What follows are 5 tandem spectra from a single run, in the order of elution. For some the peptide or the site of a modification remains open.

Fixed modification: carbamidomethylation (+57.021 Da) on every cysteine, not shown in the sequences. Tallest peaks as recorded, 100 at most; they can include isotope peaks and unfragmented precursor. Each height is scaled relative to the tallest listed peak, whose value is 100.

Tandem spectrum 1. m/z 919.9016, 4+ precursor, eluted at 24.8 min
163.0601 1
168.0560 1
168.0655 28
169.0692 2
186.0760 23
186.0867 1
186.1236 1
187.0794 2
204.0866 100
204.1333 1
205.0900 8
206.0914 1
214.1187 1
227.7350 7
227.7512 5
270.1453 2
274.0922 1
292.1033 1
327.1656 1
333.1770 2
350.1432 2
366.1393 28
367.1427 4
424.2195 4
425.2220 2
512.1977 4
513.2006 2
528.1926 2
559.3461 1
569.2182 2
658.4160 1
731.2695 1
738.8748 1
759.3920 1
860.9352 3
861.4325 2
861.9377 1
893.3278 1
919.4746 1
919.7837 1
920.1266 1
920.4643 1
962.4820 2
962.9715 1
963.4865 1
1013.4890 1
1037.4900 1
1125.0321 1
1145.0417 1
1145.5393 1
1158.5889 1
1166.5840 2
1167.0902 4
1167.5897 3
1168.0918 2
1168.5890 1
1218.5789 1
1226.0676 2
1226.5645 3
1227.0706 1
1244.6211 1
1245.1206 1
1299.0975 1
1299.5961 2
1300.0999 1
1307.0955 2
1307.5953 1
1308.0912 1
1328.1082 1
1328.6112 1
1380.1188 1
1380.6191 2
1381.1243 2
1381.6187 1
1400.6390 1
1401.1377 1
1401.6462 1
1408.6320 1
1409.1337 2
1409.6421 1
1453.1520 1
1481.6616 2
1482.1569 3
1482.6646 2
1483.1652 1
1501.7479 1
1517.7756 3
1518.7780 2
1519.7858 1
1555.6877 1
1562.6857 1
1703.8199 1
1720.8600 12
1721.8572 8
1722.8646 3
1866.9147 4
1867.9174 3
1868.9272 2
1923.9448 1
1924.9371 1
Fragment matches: nothing assigned
Ranked matches: no peptide assigned

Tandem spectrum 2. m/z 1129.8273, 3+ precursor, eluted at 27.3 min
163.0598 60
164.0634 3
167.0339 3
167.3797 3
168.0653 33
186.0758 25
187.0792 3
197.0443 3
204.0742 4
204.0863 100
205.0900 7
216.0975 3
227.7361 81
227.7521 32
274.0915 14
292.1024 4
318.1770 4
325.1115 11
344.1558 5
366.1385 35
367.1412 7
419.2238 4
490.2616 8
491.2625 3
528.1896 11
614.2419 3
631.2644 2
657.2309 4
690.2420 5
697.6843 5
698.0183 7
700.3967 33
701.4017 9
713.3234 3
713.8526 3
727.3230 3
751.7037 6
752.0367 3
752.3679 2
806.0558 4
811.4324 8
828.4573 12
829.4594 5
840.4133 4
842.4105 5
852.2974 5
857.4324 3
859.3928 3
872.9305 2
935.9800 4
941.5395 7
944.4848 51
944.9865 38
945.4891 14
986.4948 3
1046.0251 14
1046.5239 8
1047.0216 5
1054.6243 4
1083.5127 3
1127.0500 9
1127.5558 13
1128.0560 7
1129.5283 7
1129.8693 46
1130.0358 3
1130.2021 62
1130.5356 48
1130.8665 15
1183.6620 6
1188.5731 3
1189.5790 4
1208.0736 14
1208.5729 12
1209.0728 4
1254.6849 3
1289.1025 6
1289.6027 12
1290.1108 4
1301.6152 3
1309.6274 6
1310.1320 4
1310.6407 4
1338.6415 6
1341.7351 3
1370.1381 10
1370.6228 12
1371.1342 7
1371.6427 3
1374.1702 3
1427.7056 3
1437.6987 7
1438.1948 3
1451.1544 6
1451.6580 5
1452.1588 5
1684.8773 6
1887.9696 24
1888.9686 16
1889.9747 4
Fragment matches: 318.1770: y3, 419.2238: y4, 490.2616: y5, 700.3967: y7, 828.4573: y8, 941.5395: y9, 1054.6243: y10, 1183.6620: y11, 1341.7351: y13, 216.0975: b2, 344.1558: b3, 631.2644: b6, 857.4324: b8, 811.4324: y8-NH3, 614.2419: b6-NH3, 727.3230: b7-NH3, 840.4133: b8-NH3, 168.0653: HexNAc-2H2O oxonium, 186.0758: HexNAc-H2O oxonium, 204.0863: HexNAc oxonium, 366.1385: HexHexNAc oxonium, 528.1896: Hex2HexNAc oxonium, 697.6843: Y2+++, 751.7037: Y3+++, 944.4848: Y1++, 1046.0251: Y2++, 1127.0500: Y3++, 1208.0736: Y4++, 1289.1025: Y5++, 1684.8773: Y0, 1887.9696: Y1, 187.0792: HexNAc-H2O oxonium isotope, 205.0900: HexNAc oxonium isotope, 367.1412: HexHexNAc oxonium isotope, 491.2625: y5 isotope, 698.0183: Y2+++ isotope, 701.4017: y7 isotope, 752.0367: Y3+++ isotope, 752.3679: Y3+++ 2nd isotope, 829.4594: y8 isotope, 944.9865: Y1++ isotope, 945.4891: Y1++ 2nd isotope, 1046.5239: Y2++ isotope, 1047.0216: Y2++ 2nd isotope, 1127.5558: Y3++ isotope, 1128.0560: Y3++ 2nd isotope, 1208.5729: Y4++ isotope, 1209.0728: Y4++ 2nd isotope, 1289.6027: Y5++ isotope, 1290.1108: Y5++ 2nd isotope, 1888.9686: Y1 isotope, 1889.9747: Y1 2nd isotope
Ranked matches:
* TNQSAELIQPIATNGK with an N-glycan of about 1703 Da, composition not settled, highly likely

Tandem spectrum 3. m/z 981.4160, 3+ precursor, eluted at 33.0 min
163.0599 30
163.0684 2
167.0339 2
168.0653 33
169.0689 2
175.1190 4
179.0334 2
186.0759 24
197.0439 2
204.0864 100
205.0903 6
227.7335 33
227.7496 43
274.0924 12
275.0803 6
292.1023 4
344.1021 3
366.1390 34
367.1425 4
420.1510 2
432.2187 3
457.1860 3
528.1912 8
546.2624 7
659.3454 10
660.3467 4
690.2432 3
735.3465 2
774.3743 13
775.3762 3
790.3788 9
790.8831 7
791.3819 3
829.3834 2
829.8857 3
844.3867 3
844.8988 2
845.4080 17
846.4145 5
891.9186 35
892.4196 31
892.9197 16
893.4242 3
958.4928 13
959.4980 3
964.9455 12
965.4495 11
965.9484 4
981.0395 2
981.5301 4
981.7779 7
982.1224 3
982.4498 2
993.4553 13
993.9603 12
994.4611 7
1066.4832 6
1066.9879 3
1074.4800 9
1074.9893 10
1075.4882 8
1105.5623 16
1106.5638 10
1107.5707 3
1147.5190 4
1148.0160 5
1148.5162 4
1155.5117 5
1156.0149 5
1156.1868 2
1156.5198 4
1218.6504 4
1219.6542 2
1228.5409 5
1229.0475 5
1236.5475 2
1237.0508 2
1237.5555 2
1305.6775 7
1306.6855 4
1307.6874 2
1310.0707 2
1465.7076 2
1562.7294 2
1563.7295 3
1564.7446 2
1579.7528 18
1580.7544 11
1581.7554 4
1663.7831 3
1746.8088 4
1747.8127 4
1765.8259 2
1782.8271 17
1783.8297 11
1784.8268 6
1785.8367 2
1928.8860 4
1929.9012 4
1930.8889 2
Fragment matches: 175.1190: y1, 432.2187: y3, 546.2624: y4, 659.3454: y5, 774.3743: y6, 845.4080: y7, 958.4928: y8, 1105.5623: y9, 1218.6504: y10, 1305.6775: y11, 1465.7076: y12, 275.0803: b2, 735.3465: b6, 344.1021: b3-H2O, 457.1860: b4-H2O, 168.0653: HexNAc-2H2O oxonium, 186.0759: HexNAc-H2O oxonium, 204.0864: HexNAc oxonium, 366.1390: HexHexNAc oxonium, 528.1912: Hex2HexNAc oxonium, 790.3788: Y0++, 891.9186: Y1++, 964.9455: Y1+Fuc++, 993.4553: Y2++, 1066.4832: Y2+Fuc++, 1074.4800: Y3++, 1155.5117: Y4++, 1236.5475: Y5++, 1579.7528: Y0, 1782.8271: Y1, 1928.8860: Y1+Fuc, 169.0689: HexNAc-2H2O oxonium isotope, 205.0903: HexNAc oxonium isotope, 367.1425: HexHexNAc oxonium isotope, 660.3467: y5 isotope, 775.3762: y6 isotope, 790.8831: Y0++ isotope, 791.3819: Y0++ 2nd isotope, 846.4145: y7 isotope, 892.4196: Y1++ isotope, 892.9197: Y1++ 2nd isotope, 893.4242: Y1++ 3rd isotope, 959.4980: y8 isotope, 965.4495: Y1+Fuc++ isotope, 965.9484: Y1+Fuc++ 2nd isotope, 993.9603: Y2++ isotope, 994.4611: Y2++ 2nd isotope, 1066.9879: Y2+Fuc++ isotope, 1074.9893: Y3++ isotope, 1075.4882: Y3++ 2nd isotope, 1106.5638: y9 isotope, 1107.5707: y9 2nd isotope, 1156.0149: Y4++ isotope, 1156.5198: Y4++ 2nd isotope, 1219.6542: y10 isotope, 1237.0508: Y5++ isotope, 1237.5555: Y5++ 2nd isotope, 1306.6855: y11 isotope, 1307.6874: y11 2nd isotope, 1580.7544: Y0 isotope, 1581.7554: Y0 2nd isotope, 1783.8297: Y1 isotope, 1784.8268: Y1 2nd isotope, 1785.8367: Y1 3rd isotope, 1929.9012: Y1+Fuc isotope, 1930.8889: Y1+Fuc 2nd isotope
Ranked matches:
* NCSIFLADINQER with an N-glycan of about 1362 Da, composition not settled, highly likely

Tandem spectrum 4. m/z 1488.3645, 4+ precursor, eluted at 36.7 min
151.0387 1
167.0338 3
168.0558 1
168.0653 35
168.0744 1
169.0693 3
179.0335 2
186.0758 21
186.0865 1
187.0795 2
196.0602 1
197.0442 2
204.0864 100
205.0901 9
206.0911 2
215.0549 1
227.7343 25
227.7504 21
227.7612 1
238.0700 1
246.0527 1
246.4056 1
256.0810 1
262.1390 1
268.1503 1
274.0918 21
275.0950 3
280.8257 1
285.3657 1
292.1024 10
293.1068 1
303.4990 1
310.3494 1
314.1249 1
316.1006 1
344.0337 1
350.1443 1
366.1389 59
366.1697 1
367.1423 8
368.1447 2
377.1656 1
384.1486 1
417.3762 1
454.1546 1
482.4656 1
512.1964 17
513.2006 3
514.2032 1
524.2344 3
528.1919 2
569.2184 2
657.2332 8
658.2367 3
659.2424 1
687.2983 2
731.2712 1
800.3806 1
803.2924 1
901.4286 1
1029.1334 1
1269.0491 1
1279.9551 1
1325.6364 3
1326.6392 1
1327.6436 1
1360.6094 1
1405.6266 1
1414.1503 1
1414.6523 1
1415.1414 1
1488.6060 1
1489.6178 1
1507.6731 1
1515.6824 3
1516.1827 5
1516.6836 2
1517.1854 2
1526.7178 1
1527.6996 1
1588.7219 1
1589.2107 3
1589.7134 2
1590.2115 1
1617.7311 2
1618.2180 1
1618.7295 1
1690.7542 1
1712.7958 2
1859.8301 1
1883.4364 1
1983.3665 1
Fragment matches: 377.1656: y3, 524.2344: y4, 687.2983: y5, 901.4286: y7, 1325.6364: y11, 1526.7178: y13, 1712.7958: y14, 168.0653: HexNAc-2H2O oxonium, 186.0758: HexNAc-H2O oxonium, 204.0864: HexNAc oxonium, 274.0918: NeuAc-H2O oxonium, 292.1024: NeuAc oxonium, 366.1389: HexHexNAc oxonium, 512.1964: HexHexNAcFuc oxonium, 528.1919: Hex2HexNAc oxonium, 657.2332: HexHexNAcNeuAc oxonium, 1414.1503: Y0++, 1515.6824: Y1++, 1588.7219: Y1+Fuc++, 169.0693: HexNAc-2H2O oxonium isotope, 187.0795: HexNAc-H2O oxonium isotope, 205.0901: HexNAc oxonium isotope, 206.0911: HexNAc oxonium 2nd isotope, 275.0950: NeuAc-H2O oxonium isotope, 293.1068: NeuAc oxonium isotope, 367.1423: HexHexNAc oxonium isotope, 368.1447: HexHexNAc oxonium 2nd isotope, 513.2006: HexHexNAcFuc oxonium isotope, 514.2032: HexHexNAcFuc oxonium 2nd isotope, 658.2367: HexHexNAcNeuAc oxonium isotope, 659.2424: HexHexNAcNeuAc oxonium 2nd isotope, 1326.6392: y11 isotope, 1327.6436: y11 2nd isotope, 1414.6523: Y0++ isotope, 1516.1827: Y1++ isotope, 1516.6836: Y1++ 2nd isotope, 1517.1854: Y1++ 3rd isotope, 1589.2107: Y1+Fuc++ isotope, 1589.7134: Y1+Fuc++ 2nd isotope, 1590.2115: Y1+Fuc++ 3rd isotope
Ranked matches:
* VDQNDN[+3122.1213]TSLQWSNPAQQTLYFDDK selected as M+1, highly likely
Modified residues: an N-glycan of composition HexNAc7Hex6Fuc1NeuAc2 on N6
Molecular formula: C242H374N42O130
Matched intensity: 78%
Residues whose order the peaks leave open: V1-Q10, S12-N13, P14-Q17, T18-L19, D22-K24

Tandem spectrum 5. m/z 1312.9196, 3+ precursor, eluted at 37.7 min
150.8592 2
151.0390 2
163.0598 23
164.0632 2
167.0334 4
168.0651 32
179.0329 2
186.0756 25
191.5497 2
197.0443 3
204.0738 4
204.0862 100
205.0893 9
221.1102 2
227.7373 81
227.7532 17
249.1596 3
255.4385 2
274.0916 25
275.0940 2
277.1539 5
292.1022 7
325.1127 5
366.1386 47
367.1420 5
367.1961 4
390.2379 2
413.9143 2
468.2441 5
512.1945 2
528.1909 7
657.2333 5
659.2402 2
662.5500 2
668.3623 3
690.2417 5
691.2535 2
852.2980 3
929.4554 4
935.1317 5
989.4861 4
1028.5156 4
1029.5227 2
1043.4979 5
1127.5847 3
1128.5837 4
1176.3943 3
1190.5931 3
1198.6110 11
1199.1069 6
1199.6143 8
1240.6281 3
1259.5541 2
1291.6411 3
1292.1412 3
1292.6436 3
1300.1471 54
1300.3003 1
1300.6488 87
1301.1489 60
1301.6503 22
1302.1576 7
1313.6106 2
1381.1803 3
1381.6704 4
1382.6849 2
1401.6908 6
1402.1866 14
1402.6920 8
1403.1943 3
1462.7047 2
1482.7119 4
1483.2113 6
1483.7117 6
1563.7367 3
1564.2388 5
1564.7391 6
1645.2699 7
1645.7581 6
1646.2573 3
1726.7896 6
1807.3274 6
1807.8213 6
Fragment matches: 367.1961: y3, 468.2441: y4, 668.3623: y6, 277.1539: b2, 390.2379: b3, 929.4554: b7, 1028.5156: b8, 1127.5847: b9, 1198.6110: b10, 249.1596: a2, 168.0651: HexNAc-2H2O oxonium, 186.0756: HexNAc-H2O oxonium, 204.0862: HexNAc oxonium, 366.1386: HexHexNAc oxonium, 528.1909: Hex2HexNAc oxonium, 1300.1471: Y1++, 1401.6908: Y2++, 1482.7119: Y3++, 1563.7367: Y4++, 205.0893: HexNAc oxonium isotope, 367.1420: HexHexNAc oxonium isotope, 1029.5227: b8 isotope, 1199.6143: b10 isotope, 1300.6488: Y1++ isotope, 1301.1489: Y1++ 2nd isotope, 1301.6503: Y1++ 3rd isotope, 1402.1866: Y2++ isotope, 1402.6920: Y2++ 2nd isotope, 1403.1943: Y2++ 3rd isotope, 1483.2113: Y3++ isotope, 1483.7117: Y3++ 2nd isotope, 1564.2388: Y4++ isotope, 1564.7391: Y4++ 2nd isotope
Ranked matches:
* YIITWDHVVALSNESTVTGYK, glycosylated (about 1541 Da of glycan, composition uncertain), highly likely

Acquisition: Enzyme used for proteolysis: trypsin. Acquired with HCD fragmentation.